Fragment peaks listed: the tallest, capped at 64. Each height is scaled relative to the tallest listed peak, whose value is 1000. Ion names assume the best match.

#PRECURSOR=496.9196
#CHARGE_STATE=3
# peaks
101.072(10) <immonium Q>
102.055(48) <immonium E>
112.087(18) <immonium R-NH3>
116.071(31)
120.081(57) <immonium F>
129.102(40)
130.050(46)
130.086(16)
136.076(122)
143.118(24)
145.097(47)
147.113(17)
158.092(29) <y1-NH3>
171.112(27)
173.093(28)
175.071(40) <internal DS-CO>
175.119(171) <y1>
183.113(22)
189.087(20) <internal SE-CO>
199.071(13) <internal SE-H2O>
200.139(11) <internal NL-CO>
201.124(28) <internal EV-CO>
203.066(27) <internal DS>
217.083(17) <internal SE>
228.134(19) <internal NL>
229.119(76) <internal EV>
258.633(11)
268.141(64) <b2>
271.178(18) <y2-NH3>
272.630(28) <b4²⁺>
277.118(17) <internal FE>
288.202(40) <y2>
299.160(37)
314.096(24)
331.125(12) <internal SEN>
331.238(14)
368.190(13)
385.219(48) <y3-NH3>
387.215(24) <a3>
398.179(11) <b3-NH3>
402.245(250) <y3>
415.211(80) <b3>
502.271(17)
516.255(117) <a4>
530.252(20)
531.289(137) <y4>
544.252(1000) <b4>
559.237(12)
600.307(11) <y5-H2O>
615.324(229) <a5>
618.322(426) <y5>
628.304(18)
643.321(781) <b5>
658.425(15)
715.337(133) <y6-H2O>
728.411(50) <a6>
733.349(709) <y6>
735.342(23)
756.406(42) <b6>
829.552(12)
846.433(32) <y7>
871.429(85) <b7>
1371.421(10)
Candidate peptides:
* [Gln->pyro-Glu]-QRFEVIDSENLR - 99%
Modifications: cyclisation to pyroglutamate on the N-terminus
Calculated monoisotopic mass: 1487.7369 Da
Matched intensity: 88%
Bonds covered: 10 of 11
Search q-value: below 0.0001

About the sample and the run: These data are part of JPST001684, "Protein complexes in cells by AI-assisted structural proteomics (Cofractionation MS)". Species of origin: Bacillus subtilis subsp. subtilis str. 168. Conditions of this sample: strain: 168. The proteins had been digested by trypsin. MS/MS acquired on Q Exactive.